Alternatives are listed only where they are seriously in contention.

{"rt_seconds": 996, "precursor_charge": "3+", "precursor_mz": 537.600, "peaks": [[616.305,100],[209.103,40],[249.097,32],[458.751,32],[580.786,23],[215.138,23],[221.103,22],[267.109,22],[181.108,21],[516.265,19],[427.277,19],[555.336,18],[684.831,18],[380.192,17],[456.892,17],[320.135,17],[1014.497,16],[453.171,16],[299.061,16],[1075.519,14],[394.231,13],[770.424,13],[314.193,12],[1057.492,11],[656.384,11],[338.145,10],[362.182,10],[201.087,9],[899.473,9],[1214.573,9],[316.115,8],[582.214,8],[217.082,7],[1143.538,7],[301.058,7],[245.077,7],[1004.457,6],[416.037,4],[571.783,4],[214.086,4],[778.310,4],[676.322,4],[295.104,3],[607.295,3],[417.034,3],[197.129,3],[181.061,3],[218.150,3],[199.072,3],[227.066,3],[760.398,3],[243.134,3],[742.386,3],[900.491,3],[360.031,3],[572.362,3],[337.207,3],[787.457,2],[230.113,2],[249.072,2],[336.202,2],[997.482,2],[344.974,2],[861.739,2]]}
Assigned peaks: 572.362: y4, 337.207: y5^2 +T, 787.457: y6 +N, 394.231: y6^2, 458.751: y7^2 +E, 516.265: y8^2 +D, 580.786: y9^2 +E, 616.305: y10^2 +A, 684.831: y11^2 +H, 456.892: y11^3, 243.134: b2 +LE, 380.192: b3 +H, 314.193: y2-NH3, 427.277: y3-NH3, 555.336: y4-NH3, 656.384: y5-NH3, 770.424: y6-NH3, 899.473: y7-NH3, 1014.497: y8-NH3, 1143.538: y9-NH3, 571.783: y9-H2O^2, 1214.573: y10-NH3, 607.295: y10-H2O^2, 676.322: y11-NH3^2, 362.182: b3-H2O, 215.138: a2, 181.108: internal HA-CO, 201.087: internal AE, 209.103: internal HA, 217.082: internal ED-CO, 227.066: internal ED-H2O, 230.113: internal TQ, 245.077: internal ED, 249.097: internal EH-H2O, 267.109: internal EH, 316.115: internal AED, 320.135: internal EHA-H2O, 338.145: internal EHA, 453.171: internal HAED
Proposed peptide: LEHAEDENTQLRR (confidence 99%)
Calculated monoisotopic mass: 1609.7808 Da
Cleavages seen: 8 of 12
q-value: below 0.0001
Protein match: Uncharacterized protein (LMXM_08_29_1980, E9ALM6)
Residues: 1786-1798
Taxon: Leishmania mexicana
Order not shown by the fragments: L1-E2, Q10-R13

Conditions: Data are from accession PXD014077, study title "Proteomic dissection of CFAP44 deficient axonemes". The sample was sourced from Leishmania mexicana MHOM/GT/2001/U1103. Proteins were proteolysed with trypsin. Spectra were acquired by HCD fragmentation; the instrument was Q Exactive.